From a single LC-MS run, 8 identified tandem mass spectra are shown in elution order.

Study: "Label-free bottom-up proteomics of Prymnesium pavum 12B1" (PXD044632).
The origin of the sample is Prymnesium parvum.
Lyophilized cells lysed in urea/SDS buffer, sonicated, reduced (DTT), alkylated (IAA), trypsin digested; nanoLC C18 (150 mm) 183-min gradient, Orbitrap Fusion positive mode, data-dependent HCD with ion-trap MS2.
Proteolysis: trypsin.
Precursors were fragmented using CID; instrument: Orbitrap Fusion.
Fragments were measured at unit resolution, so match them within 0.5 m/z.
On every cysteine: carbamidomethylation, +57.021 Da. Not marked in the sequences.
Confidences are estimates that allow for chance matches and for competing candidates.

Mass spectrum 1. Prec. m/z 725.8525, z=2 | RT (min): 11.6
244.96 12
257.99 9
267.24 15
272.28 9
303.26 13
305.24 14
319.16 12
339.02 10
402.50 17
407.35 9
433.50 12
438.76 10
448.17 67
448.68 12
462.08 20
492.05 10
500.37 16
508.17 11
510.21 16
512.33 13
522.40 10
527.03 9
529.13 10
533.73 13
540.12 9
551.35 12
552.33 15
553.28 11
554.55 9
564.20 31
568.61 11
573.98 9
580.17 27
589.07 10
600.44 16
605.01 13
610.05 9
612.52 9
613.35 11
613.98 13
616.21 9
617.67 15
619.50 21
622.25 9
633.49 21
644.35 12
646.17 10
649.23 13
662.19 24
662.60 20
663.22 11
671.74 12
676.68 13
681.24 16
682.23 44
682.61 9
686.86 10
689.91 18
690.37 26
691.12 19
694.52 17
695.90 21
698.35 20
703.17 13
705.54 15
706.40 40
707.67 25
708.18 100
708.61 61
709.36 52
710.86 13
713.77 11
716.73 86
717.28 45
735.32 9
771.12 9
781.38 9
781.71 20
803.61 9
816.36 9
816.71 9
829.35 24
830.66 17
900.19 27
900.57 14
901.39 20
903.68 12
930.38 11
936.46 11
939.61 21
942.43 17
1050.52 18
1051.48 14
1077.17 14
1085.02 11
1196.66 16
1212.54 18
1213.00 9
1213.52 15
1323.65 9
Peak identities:
y4 512.33
y5 613.35
y7 829.35
y8 900.57
y11 1212.54
b5 551.35
b6 622.25
a3 339.02
parent-H2O²⁺ 716.73
Peptide matches:
1) HTQALASETAHER (very likely)
Mods: none
Molecular formula: C59H95N21O22
Calculated mass: 1449.6961 Da
Cleavages seen: 5 of 12

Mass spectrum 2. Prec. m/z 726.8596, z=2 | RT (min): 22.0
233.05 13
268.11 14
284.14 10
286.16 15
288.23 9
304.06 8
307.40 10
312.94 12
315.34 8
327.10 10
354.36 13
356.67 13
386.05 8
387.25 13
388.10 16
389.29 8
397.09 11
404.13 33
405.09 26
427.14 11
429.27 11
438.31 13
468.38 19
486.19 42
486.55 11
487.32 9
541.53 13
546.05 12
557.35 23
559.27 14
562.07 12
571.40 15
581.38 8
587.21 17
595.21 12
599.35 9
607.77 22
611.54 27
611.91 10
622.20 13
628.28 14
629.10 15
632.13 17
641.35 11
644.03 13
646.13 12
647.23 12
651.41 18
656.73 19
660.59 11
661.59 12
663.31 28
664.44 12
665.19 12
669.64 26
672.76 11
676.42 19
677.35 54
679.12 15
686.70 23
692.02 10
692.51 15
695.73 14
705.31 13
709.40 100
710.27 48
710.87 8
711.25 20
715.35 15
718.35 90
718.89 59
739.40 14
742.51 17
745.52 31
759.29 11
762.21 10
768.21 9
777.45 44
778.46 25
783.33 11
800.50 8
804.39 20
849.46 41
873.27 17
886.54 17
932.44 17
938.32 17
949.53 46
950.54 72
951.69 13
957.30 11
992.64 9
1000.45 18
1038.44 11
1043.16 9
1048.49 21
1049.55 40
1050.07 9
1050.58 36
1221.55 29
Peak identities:
y3 404.13
y7 777.45
y9 949.53
y10 1048.49
b2 233.05
b3 304.06
b11 1049.55
y9-NH3 932.44
b3-H2O 286.16
b5-H2O 486.19
b6-H2O 587.21
b4-H2O or y3-NH3 387.25
y6 or b7 676.42
parent-H2O²⁺ 718.35
y7 iso1 778.46
Peptide matches:
1) TMATVTATGSKPCK (near certain)
Mods: only the fixed ones
Molecular formula: C59H105N17O21S2
Calculated mass: 1451.7112 Da
Cleavages seen: 6 of 13

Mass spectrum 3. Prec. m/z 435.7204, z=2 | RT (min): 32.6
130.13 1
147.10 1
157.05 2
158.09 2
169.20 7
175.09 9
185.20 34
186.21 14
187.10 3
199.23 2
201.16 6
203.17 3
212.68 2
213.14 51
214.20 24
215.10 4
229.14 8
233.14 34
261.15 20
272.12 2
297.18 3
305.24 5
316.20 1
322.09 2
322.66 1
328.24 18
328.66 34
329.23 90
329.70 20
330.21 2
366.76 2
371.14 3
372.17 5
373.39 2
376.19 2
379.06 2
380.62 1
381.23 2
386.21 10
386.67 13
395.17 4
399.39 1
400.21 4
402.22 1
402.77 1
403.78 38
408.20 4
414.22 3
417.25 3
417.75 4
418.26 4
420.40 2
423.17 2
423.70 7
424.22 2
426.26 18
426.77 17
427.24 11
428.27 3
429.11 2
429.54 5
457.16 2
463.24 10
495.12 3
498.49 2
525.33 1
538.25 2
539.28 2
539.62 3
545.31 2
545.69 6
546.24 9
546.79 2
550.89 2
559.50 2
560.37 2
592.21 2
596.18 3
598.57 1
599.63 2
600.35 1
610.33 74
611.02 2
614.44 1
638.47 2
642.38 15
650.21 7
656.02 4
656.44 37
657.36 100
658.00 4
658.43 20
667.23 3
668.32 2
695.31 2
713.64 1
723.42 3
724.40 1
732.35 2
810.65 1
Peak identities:
y3 305.24
y4 376.19
y5 463.24
y6 610.33
y7 723.42
b2 261.15
b3 408.20
b4 495.12
a2 233.14
parent-H2O²⁺ 426.77
Peptide matches:
1) M(ox)IFSAGTK (very likely)
Mods: oxidation on M1
Molecular formula: C38H63N9O12S
Calculated mass: 869.4317 Da
Cleavages seen: 5 of 7

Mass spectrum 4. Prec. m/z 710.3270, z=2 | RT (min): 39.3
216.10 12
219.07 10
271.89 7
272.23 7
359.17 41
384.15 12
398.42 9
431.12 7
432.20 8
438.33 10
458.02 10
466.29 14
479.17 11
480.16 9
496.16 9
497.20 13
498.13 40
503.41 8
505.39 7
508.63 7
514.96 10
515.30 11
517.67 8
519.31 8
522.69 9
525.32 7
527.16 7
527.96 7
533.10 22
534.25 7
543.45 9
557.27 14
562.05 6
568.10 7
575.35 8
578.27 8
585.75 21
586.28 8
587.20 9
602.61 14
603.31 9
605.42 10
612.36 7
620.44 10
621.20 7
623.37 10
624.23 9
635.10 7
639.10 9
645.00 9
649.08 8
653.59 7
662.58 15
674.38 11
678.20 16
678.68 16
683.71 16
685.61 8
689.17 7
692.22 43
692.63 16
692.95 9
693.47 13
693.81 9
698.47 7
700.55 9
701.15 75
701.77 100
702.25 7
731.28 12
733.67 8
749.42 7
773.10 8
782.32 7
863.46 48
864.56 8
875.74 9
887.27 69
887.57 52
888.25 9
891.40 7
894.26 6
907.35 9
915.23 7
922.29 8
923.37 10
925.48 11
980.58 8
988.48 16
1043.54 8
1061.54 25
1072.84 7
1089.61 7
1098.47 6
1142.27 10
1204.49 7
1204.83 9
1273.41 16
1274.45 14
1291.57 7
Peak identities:
y2 272.23
y3 359.17
y6 689.17
y8 887.27
y9 988.48
y10 1089.61
y11 1204.49
b2 216.10
b4 432.20
b5 533.10
b7 731.28
b8 891.40
b10 1061.54
b5-H2O 515.30
b6-H2O 612.36
b10-H2O 1043.54
parent-H2O²⁺ 701.77
b5 iso1 534.25
Peptide matches:
1) NTDTTPTCGLSPR (near certain)
Mods: only the fixed ones
Molecular formula: C56H94N18O23S
Calculated mass: 1418.6460 Da
Cleavages seen: 8 of 12

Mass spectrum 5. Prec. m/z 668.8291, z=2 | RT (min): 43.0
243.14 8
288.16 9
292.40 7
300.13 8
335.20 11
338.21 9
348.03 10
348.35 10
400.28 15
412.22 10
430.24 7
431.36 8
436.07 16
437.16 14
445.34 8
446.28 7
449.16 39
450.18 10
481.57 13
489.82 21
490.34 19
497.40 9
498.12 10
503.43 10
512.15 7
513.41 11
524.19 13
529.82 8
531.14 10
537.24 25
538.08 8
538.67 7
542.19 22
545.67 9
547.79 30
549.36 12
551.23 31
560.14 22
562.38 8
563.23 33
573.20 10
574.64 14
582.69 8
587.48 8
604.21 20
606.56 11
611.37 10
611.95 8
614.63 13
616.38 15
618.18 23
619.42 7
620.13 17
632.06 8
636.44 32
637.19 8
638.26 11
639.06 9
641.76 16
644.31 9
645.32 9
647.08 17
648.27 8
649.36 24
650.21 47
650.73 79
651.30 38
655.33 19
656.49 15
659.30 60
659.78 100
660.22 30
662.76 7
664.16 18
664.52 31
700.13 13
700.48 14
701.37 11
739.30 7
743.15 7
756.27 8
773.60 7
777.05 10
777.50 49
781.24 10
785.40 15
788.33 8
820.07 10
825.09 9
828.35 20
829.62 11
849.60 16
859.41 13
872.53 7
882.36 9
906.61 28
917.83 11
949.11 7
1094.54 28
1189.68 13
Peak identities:
y3 348.03
y4 449.16
y5 563.23
y6 664.52
y7 777.50
y8 906.61
y9²⁺ 497.40
y10 1094.54
y10²⁺ 547.79
b4 431.36
b5 560.14
b5-H2O 542.19
b6-H2O 655.33
b7-H2O 756.27
parent-H2O²⁺ 659.78
y4 iso1 450.18
Peptide matches:
1) ELTSEITNTSNK (near certain)
Mods: none
Molecular formula: C54H93N15O24
Calculated mass: 1335.6518 Da
Cleavages seen: 8 of 11

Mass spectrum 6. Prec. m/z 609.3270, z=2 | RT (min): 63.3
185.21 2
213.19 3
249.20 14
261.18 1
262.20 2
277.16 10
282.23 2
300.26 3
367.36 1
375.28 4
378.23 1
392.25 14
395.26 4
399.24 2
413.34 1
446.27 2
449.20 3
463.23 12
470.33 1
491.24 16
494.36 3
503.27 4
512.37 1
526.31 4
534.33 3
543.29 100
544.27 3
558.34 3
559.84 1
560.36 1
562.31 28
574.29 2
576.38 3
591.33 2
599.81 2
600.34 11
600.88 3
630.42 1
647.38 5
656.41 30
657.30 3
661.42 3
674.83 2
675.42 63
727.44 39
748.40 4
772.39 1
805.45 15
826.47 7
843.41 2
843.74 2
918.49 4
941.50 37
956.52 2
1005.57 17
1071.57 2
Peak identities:
y2 261.18
y3 375.28
y4 446.27
y5 543.29
y6 656.41
y7 727.44
y8 826.47
y9 941.50
b2 277.16
b3 392.25
b4 491.24
b5 562.31
b6 675.42
b10 1071.57
y5-NH3 526.31
a2 249.20
a4 463.23
a5 534.33
a6 647.38
parent-H2O²⁺ 600.34
Peptide matches:
1) YIDVAIPANNK (near certain)
Mods: none
Molecular formula: C55H88N14O17
Calculated mass: 1216.6452 Da
Cleavages seen: 9 of 10

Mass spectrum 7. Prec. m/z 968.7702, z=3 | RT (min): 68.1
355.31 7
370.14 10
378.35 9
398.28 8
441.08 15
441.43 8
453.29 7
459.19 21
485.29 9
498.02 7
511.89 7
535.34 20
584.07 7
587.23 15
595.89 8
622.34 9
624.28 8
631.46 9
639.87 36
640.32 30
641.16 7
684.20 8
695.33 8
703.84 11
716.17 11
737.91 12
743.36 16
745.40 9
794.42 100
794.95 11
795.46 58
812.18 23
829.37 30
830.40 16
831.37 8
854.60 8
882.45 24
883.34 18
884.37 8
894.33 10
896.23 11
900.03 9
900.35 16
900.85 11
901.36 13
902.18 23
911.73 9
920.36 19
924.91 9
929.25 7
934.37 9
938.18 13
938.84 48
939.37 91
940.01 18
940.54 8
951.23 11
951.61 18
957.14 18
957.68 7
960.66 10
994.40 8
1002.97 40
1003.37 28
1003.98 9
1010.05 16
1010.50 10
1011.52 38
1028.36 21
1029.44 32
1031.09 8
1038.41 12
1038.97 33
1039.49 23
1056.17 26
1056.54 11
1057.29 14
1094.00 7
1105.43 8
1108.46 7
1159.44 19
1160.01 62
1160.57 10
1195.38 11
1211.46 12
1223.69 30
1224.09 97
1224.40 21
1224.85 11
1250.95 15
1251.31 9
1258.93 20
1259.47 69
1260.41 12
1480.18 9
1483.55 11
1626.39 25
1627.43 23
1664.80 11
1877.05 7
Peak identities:
y3 398.28
y4 584.07
y6 794.42
y11²⁺ 639.87
y12²⁺ 703.84
y14 1664.80
y16 1877.05
y16²⁺ 938.84
y18²⁺ 1002.97
y19²⁺ 1038.97
y21²⁺ 1160.01
y22²⁺ 1195.38
y23²⁺ 1223.69
y24²⁺ 1259.47
y26³⁺ 911.73
b5 459.19
b7 587.23
b9 829.37
b10 900.35
b12 1028.36
b22²⁺ 1056.17
y19-H2O²⁺ 1029.44
b4-H2O 370.14
b5-H2O 441.08
b6-H2O 498.02
b8-NH3 684.20
b9-NH3 812.18
b13-NH3 1108.46
b9 iso1 830.40
Peptide matches:
1) DGSQAGANQAGAPDEEQPSSNVPLWHNK (near certain)
Mods: none
Molecular formula: C121H182N38O46
Calculated mass: 2903.3070 Da
Cleavages seen: 14 of 27

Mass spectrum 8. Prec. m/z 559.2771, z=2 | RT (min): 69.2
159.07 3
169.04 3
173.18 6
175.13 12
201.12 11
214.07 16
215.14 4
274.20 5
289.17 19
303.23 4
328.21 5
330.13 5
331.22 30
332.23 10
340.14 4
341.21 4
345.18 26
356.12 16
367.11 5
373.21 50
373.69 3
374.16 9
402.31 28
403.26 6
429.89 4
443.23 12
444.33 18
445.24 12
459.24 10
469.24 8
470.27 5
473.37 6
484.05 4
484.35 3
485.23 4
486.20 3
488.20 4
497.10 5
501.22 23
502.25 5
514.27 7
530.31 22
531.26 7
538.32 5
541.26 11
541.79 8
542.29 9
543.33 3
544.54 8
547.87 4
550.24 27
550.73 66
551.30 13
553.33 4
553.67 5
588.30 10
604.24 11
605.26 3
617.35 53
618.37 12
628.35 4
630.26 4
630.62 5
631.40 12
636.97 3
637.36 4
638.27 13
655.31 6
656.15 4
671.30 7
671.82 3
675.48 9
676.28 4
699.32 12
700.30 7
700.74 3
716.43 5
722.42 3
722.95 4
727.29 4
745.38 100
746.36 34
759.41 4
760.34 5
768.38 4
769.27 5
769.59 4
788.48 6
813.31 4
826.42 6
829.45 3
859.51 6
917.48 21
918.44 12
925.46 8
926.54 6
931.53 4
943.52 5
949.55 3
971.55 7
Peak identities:
y1 175.13
y2 289.17
y3 402.31
y5 530.31
y6 617.35
y7 745.38
y8 931.53
b2 373.21
b3 501.22
b4 588.30
b6 716.43
b7 829.45
b8 943.52
b5-NH3 628.35
b6-NH3 699.32
b8-H2O 925.46
a2 345.18
parent-H2O²⁺ 550.73
y3 iso1 403.26
b3 iso1 502.25
y5 iso1 531.26
y6 iso1 618.37
b6-NH3 iso1 700.30
y7 iso1 746.36
Peptide matches:
1) WWQSGALNR (near certain)
Mods: none
Molecular formula: C51H72N16O13
Calculated mass: 1116.5465 Da
Cleavages seen: 7 of 8